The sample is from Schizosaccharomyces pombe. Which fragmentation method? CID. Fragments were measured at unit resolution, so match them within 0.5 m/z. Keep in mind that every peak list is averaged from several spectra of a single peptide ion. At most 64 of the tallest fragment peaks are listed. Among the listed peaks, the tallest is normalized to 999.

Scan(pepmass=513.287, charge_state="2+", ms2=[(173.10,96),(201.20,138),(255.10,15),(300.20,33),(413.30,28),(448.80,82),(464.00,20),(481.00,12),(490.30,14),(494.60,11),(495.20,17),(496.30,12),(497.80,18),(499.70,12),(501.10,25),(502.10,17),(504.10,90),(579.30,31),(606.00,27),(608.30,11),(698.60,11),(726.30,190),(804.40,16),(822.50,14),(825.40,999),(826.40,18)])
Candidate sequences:
- TVVFDFLGK (prob. 99%)
Mods: none
Chemical formula: C50H76N10O13
Theoretical neutral mass: 1024.5593 Da
Backbone bonds with an ion: 3 of 8
Protein match: DNA topoisomerase 1 (top1, P07799)
Residues: 497-505
Stretches of unproven order: T1-V2, D5-K9
Peak assignments: 825.40 = y7; 726.30 = y6; 201.20 = b2; 173.10 = a2; 504.10 = precursor-18^2+; 579.30 = y5; 413.30 = y7^2+; 826.40 = y7 M+1